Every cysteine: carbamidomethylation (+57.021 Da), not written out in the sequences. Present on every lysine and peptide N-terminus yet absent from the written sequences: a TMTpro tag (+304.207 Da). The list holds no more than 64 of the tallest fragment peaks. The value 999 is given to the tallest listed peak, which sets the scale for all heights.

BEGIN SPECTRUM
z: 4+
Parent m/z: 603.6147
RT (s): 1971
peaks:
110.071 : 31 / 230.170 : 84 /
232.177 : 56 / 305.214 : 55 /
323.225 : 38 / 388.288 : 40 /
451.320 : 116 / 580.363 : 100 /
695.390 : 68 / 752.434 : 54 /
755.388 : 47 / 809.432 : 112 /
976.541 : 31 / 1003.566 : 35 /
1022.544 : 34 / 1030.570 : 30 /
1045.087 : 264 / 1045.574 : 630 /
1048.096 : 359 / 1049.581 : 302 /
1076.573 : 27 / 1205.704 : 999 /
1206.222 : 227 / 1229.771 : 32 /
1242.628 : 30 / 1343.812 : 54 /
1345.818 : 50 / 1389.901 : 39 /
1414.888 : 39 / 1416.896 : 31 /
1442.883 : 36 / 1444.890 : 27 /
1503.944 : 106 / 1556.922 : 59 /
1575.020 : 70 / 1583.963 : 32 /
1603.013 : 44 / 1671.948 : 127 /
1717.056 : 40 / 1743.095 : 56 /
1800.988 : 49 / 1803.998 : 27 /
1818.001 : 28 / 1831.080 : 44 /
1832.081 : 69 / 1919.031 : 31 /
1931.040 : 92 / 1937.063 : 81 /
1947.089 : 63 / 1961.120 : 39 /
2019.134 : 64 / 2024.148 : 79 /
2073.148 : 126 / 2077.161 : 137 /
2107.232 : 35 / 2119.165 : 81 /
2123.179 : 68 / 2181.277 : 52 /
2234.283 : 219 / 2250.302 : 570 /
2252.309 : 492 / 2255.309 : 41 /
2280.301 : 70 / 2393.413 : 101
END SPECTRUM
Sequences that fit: {"KKGYNVNDEK": "90%"}
Modified residues: only the fixed ones; Elemental formula: C83[13C]28H183N19[15N]8O30; Calculated mass: 2410.4326 Da; Explained intensity: 16%; Organism: Rattus norvegicus; Stretches of unproven order: K1-K2, G3-Y4
Interpreted peaks:
- tag ion, 305.21
- y1+, 451.32
- y2+, 580.36
- y3+, 695.39
- y4+, 809.43
- y6+, 1022.54
- prec++, 1206.22
- y8+, 1242.63
- b4+, 1389.90
- b5+, 1503.94
- a6+, 1575.02
- b6+, 1603.01
- b7+, 1717.06
- b8+, 1832.08
- b9+, 1961.12

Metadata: The sample originates from Rattus norvegicus. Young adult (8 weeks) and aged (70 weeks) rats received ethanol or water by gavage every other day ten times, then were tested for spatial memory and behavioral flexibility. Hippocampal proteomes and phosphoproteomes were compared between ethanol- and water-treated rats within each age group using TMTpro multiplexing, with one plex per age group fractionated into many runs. Experimental condition: material: hippocampus; time: aged (70 weeks old at start); tmt mix: ethanol gavage and water gavage rats; fraction: 15. The digesting enzyme was trypsin. Spectra were acquired on Q Exactive HF.